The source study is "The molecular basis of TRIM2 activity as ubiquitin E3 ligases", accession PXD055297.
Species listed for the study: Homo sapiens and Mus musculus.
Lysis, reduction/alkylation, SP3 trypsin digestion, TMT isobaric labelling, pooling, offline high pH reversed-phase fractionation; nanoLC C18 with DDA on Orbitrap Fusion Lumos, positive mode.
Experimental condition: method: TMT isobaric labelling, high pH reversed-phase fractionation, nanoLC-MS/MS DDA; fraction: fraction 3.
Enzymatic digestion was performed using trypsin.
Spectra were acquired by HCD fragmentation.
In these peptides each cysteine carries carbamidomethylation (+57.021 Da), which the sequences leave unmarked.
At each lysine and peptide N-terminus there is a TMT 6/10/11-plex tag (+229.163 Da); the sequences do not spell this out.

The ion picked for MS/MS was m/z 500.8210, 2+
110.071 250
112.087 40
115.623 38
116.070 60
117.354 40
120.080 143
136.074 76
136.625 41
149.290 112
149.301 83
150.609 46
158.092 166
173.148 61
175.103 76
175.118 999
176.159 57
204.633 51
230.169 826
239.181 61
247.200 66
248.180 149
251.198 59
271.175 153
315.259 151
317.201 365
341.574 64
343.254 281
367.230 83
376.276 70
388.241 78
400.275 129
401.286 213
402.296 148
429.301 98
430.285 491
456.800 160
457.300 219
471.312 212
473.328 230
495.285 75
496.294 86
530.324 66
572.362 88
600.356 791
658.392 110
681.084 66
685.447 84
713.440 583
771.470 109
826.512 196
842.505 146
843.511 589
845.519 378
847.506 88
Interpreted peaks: 175.118 y_1 | 230.169 whole tag | 600.356 b_4 | 713.440 b_5 | 343.254 b_1 | 401.286 y_3 | 471.312 b_3 | 826.512 b_6 | 158.092 y_1-NH3 | 271.175 y_2-NH3 | 315.259 a_1 | 400.275 b_2 | 658.392 y_6 | 572.362 a_4 | 685.447 a_5 | 530.324 y_4 | 112.087 Imm-R-NH3
Best match: IGAELIR, 0.70; or LGAELIR, 0.10; or IGAELLR, 0.10
These differ only by I and L, which have the same mass.